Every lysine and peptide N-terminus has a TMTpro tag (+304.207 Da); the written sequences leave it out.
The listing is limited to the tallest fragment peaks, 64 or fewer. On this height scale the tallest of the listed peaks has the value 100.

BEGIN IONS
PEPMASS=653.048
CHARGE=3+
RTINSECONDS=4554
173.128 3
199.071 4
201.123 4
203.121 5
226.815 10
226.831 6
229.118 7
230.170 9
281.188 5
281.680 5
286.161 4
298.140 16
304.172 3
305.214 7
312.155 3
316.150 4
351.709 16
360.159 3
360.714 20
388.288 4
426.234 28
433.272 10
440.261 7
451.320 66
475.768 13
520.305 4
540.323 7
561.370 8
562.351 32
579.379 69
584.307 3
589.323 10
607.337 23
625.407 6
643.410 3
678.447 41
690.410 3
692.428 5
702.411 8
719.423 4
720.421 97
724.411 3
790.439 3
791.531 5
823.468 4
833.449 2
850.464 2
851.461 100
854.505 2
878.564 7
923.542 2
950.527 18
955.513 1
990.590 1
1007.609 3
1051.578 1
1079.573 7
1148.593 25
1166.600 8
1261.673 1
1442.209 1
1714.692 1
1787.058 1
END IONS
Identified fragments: 451.320 [y1], 579.379 [y2], 678.447 [y3], 791.531 [y4], 878.564 [y5], 1007.609 [y6], 719.423 [y10++], 433.272 [b1], 520.305 [b2], 607.337 [b3], 720.421 [b4], 851.461 [b5], 950.527 [b6], 1079.573 [b7], 1166.600 [b8], 561.370 [y2-H2O], 562.351 [y2-NH3], 281.680 [y2-NH3++], 589.323 [b3-H2O], 702.411 [b4-H2O], 833.449 [b5-H2O], 1148.593 [b8-H2O], 1261.673 [b9-H2O], 692.428 [a4], 823.468 [a5], 1051.578 [a7], 173.128 [int SL-CO], 201.123 [int SL], 229.118 [int VE], 298.140 [int VES-H2O], 316.150 [int VES], 360.159 [int MVE], 305.214 [intact tag]
Candidates:
- QSSLMVESLVQK, almost certain, 99%
Modifications: only the fixed ones
Formula: C73[13C]14H151N17[15N]4O26S
Share of listed intensity explained: 77%
Bond coverage: 11 of 11
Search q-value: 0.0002
Measured neutral mass: 1956.122 Da

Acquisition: The protease here was trypsin. Data acquired on Orbitrap Fusion Lumos.